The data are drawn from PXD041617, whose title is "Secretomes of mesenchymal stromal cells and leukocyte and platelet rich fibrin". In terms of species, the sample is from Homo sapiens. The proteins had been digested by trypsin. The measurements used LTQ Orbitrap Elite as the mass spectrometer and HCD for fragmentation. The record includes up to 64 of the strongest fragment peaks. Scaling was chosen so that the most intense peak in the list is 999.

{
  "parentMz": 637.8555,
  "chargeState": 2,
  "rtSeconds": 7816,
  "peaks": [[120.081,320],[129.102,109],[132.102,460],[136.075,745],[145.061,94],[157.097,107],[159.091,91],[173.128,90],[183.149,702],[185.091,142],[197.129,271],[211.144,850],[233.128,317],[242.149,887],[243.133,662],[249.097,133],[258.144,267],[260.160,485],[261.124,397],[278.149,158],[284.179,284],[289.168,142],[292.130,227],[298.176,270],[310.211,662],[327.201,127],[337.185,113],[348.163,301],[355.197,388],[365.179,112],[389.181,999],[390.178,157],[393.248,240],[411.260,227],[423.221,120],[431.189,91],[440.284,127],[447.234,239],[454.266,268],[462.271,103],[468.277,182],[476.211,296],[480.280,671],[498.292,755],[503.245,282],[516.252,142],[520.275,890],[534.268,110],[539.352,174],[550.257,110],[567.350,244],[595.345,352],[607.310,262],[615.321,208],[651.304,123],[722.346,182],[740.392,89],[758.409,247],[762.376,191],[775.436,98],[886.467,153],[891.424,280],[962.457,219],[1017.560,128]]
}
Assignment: SGIPIVTSPYQI (near certain, 99%)
Modifications: none
Elemental formula: C59H95N13O18
Monoisotopic mass: 1273.6918 Da
Precursor mass error: +3.6 ppm
Intensity explained: 53%
Bond coverage: 10 of 11
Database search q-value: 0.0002
Protein match: Complement C3 (C3, P01024)
Residues: 344-355
Species: Homo sapiens
Termini: one end was not made by the enzyme
Residues the ladder does not order: S1-G2
Interpreted peaks: y1 132.102, y2 260.160, y3 423.221, y4 520.275, y5 607.310, y9 1017.560, b2 145.061, b3 258.144, b4 355.197, b5 468.277, b6 567.350, y2-H2O 242.149, y2-NH3 243.133, y4-NH3 503.245, b4-H2O 337.185, a4 327.201, a5 440.284, a6 539.352, int. PIV 310.211, int. PYQ 389.181, int. PIVT 411.260, int. SPYQ 476.211, int. PIVTS 498.292, int. PIVTSP 595.345, imm Y 136.075